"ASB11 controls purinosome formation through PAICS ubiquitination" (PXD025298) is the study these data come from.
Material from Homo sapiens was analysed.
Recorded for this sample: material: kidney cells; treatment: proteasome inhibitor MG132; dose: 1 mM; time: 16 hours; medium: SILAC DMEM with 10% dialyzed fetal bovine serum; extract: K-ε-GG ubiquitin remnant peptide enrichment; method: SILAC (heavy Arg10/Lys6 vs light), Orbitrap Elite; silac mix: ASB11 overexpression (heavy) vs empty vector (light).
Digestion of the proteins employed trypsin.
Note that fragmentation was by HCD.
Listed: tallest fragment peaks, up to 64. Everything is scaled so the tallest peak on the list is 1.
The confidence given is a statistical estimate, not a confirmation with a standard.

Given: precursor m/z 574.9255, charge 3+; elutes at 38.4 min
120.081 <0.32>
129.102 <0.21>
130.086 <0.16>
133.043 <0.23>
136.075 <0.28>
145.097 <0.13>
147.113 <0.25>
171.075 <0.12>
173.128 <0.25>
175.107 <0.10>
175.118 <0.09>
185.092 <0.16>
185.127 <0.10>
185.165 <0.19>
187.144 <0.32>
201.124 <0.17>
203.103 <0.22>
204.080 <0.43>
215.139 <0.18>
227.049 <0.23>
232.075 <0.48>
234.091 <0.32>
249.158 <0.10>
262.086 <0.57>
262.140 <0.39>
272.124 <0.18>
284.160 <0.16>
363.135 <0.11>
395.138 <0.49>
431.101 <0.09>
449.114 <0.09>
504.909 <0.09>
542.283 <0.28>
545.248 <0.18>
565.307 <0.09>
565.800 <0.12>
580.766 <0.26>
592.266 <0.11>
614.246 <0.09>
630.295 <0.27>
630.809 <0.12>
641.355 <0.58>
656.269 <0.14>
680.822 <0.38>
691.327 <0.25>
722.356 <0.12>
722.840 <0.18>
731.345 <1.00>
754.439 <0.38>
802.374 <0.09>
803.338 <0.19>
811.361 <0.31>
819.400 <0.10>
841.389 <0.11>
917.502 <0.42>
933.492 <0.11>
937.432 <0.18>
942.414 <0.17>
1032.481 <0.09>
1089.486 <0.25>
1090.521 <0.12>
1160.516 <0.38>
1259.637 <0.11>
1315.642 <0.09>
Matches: no peptide assigned
Observed mass: 1721.755 Da